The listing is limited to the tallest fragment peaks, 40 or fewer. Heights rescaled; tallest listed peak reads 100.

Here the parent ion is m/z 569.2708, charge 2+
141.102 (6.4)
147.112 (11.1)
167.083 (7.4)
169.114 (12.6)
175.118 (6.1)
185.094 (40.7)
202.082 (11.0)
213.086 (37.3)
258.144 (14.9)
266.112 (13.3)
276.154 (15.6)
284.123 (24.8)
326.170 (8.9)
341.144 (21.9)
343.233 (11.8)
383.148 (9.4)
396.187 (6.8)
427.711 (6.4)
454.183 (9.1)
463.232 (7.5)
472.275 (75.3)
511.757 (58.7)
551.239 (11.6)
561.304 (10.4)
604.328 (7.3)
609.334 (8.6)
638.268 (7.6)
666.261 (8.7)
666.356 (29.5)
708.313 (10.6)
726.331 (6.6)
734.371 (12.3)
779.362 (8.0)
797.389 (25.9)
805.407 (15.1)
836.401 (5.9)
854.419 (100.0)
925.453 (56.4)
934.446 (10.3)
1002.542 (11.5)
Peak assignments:
* 147.11 = y1 +K
* 276.15 = y2 +E
* 472.28 = y4 +PV
* 609.33 = y5 +H
* 666.36 = y6 +G
* 797.39 = y7 +M
* 854.42 = y8 +G
* 427.71 = y8^2
* 925.45 = y9 +A
* 463.23 = y9^2
* 511.76 = y10^2 +P
* 213.09 = b2 +DP
* 284.12 = b3 +A
* 341.14 = b4 +G
* 666.26 = b7 +MGH
* 258.14 = y2-H2O
* 836.40 = y8-H2O
* 266.11 = b3-H2O
* 185.09 = a2
* 638.27 = a7
* 326.17 = int. PVE
* 383.15 = int. GMGH
* 551.24 = int. PAGMGH
Assignment: DPAGMGHPVEK
Match confidence: near certain, 99%
Not ruled out: none
Modifications: none | Chemical formula: C48H76N14O16S | Calculated mass: 1136.5284 Da | Share of listed intensity explained: 79% | Backbone bonds with an ion: 9 of 10 | Measured neutral mass: 1136.527 Da

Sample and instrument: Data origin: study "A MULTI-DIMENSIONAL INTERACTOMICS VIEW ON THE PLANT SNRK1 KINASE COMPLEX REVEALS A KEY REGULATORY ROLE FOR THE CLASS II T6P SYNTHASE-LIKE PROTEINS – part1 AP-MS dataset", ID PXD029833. The sample originates from Arabidopsis thaliana. Proteins were digested with trypsin.